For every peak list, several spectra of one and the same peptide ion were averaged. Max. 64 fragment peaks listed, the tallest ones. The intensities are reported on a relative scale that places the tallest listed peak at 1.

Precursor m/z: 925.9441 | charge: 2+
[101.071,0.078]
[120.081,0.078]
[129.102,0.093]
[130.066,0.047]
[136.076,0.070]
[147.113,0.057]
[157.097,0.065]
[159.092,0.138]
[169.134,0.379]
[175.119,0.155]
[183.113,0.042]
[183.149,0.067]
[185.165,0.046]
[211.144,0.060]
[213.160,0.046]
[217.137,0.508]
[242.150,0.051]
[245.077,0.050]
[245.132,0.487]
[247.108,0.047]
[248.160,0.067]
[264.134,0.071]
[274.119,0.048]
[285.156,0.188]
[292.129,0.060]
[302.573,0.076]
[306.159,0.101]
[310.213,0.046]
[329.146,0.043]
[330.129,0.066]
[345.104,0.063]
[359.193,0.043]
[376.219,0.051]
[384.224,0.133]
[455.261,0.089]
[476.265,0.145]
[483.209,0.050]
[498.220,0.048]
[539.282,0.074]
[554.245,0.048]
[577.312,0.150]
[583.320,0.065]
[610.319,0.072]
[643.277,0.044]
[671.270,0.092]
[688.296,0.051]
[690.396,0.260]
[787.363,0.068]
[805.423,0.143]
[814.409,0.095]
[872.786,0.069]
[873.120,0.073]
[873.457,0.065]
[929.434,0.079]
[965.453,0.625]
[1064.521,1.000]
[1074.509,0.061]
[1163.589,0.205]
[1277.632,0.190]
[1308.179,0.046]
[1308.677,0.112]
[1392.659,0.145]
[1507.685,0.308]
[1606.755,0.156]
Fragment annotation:
ion	m/z
y1	175.119
y2	306.159
y4	476.265
y5	577.312
y6	690.396
y7	805.423
y8	965.453
y9	1064.521
y10	1163.589
y11	1277.632
y12	1392.659
y13	1507.685
y14	1606.755
b2	245.132
b6	688.296
b7	787.363
b6-NH3	671.270
a2	217.137
internal DNV	329.146
internal VDD	330.129
internal DDN	345.104
Sequence: LMVDDNVVC[+57.0215]DLTGLMR [99%]
Calculated monoisotopic mass: 1849.8736 Da
Share of listed intensity explained: 60%
Bonds covered: 13 of 15

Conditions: The sample analysed here came from Escherichia coli. Fragmentation used: HCD.